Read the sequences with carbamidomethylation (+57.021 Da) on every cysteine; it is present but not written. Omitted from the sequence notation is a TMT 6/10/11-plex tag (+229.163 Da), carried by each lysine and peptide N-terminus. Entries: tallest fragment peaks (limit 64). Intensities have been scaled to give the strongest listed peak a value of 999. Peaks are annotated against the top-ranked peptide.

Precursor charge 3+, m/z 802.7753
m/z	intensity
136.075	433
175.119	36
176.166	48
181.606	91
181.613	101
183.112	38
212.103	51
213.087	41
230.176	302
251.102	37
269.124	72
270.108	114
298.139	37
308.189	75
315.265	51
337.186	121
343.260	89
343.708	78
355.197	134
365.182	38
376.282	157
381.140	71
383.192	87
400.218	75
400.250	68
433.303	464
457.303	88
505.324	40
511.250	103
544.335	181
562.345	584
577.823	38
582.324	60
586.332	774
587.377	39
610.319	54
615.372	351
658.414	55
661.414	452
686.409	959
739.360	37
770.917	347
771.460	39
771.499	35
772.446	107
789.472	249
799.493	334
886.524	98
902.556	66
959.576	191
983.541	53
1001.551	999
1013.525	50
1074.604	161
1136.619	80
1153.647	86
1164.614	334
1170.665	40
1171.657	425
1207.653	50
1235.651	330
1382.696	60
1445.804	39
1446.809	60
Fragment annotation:
- 376.282: y1
- 433.303: y2
- 562.345: y3
- 661.414: y4
- 789.472: y5
- 902.556: y6
- 959.576: y7
- 1074.604: y8
- 1171.657: y9
- 586.332: y9^2+
- 343.260: b1
- 457.303: b2
- 544.335: b3
- 615.372: b4
- 686.409: b5
- 799.493: b6
- 886.524: b7
- 1001.551: b8
- 1164.614: b9
- 1235.651: b10
- 771.460: y5-18
- 772.446: y5-17
- 1153.647: y9-18
- 577.823: y9-17^2+
- 983.541: b8-18
- 315.265: a1
- 587.377: a4
- 658.414: a5
- 771.499: a6
- 1136.619: a9
- 1207.653: a10
- 213.087: PN(+0.98) internal
- 270.108: PN(+0.98)G internal
- 383.192: PN(+0.98)GL internal
- 610.319: PN(+0.98)GLQV internal
- 136.075: immonium Y
Leading candidate: LNSAAISDYAPN(+0.98)GLQVEGK
Confidence: near certain
Mods: deamidation on N12 | Monoisotopic mass: 2405.2844 Da | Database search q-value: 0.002 | Source protein: GTP cyclohydrolase 1 type 2 homolog (ybgI, P0AFP8) | Residues: 14-32 | Protein's organism: Escherichia coli | Precursor neutral mass: 2405.304 Da

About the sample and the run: Derived from Escherichia coli. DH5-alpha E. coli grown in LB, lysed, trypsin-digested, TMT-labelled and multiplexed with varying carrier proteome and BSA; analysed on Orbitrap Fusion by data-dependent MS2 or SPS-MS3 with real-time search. The sample: strain: DH5-alpha; material: cell lysate digest; medium: LB broth. The peptides result from digestion with trypsin. Instrument: Orbitrap Fusion, HCD.